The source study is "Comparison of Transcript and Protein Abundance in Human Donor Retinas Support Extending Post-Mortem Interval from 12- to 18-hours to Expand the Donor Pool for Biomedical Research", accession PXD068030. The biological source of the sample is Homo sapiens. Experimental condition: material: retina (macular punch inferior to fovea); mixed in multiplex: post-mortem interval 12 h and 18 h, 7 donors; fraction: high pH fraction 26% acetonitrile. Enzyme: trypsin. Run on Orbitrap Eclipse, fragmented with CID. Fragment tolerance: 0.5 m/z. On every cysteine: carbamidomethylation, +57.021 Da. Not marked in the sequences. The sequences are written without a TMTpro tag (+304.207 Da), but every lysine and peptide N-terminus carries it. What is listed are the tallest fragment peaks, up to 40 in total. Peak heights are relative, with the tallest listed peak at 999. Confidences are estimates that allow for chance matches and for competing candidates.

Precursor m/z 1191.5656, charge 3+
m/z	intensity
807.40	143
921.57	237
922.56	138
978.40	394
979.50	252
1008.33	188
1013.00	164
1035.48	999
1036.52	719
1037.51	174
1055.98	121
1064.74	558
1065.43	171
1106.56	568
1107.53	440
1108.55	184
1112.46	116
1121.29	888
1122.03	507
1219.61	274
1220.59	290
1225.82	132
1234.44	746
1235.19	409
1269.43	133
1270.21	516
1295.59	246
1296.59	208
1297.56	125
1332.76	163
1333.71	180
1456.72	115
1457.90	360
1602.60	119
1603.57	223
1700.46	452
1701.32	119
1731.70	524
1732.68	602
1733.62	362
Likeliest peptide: N[Deamidated]GMQGDCNLCFEPDALLLIAGGNFEDQLR
Assignment confidence: fair, 75%
Other possibilities: NGMQGDCN[Deamidated]LCFEPDALLLIAGGNFEDQLR (speculative, 10%)
The peaks do not settle the modification site.
Source protein: Zinc transporter ZIP12 (SLC39A12, Q504Y0)
Location: 79-107
Species: Homo sapiens
Observed mass: 3571.675 Da
Fragment annotation, assuming the first:
- y9+, 1035.48
- b17++, 1121.29
- b19++, 1234.44
- y9+ isotope, 1036.52
- b12+ isotope, 1732.68
- y10+, 1106.56
- b16++, 1064.74
- b12+, 1731.70
- y10+ isotope, 1107.53
- y8+, 978.40
- y11+, 1219.61
- y8+ isotope, 979.50
- b9+, 1295.59
- y17++ or y7+, 921.57
- b9+ isotope, 1296.59
- b15++, 1008.33
- y12+, 1332.76
- y6+, 807.40
- b20++, 1269.43
- b11+, 1602.60
- b17-H2O++ or b17-NH3++, 1112.46